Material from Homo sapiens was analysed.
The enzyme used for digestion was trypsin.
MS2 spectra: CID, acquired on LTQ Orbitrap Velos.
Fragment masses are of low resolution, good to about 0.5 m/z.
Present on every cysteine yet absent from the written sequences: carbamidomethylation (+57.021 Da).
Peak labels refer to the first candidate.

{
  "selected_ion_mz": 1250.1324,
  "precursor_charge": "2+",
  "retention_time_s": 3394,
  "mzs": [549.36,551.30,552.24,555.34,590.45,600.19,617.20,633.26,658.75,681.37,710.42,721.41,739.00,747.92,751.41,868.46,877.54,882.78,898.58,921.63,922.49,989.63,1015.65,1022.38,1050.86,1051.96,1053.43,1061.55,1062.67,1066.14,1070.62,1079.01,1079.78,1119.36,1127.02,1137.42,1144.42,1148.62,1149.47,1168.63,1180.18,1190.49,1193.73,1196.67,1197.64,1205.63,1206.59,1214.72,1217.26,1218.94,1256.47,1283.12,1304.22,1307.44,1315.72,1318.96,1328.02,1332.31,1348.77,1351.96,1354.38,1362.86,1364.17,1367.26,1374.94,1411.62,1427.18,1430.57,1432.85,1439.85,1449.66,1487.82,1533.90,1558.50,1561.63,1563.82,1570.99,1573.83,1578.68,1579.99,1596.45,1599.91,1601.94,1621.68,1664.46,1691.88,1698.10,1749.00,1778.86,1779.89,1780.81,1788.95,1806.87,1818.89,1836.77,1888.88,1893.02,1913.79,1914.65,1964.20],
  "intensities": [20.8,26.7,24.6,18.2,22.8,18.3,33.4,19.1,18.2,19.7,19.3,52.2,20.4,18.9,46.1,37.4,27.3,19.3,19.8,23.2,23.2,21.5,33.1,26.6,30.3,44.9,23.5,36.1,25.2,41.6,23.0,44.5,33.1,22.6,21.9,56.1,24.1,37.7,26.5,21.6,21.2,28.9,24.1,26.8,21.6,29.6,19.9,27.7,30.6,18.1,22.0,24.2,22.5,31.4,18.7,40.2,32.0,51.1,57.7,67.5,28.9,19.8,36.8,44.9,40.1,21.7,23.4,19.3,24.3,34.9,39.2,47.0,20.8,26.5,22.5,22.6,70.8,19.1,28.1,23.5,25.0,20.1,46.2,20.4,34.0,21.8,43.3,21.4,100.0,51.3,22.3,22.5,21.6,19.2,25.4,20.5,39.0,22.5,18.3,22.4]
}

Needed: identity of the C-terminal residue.
Lysine, symbol K.

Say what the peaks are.
551.30 = y5; 751.41 = y7; 898.58 = y8; 1061.55 = y9; 1148.62 = y10; 1449.66 = y13; 1578.68 = y14; 1691.88 = y15; 1778.86 = y16; 1079.01 = y19++; 721.41 = b7; 921.63 = b9; 1601.94 = b15; 1749.00 = b16; 1818.89 = b17-NH3; 1573.83 = a15; 1062.67 = y9 isotope; 1149.47 = y10 isotope; 1779.89 = y16 isotope

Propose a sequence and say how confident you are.
GAVDHKLSLESLTSYFSIESSTK [0.99]

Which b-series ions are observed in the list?
b7, b9, b15 and b16.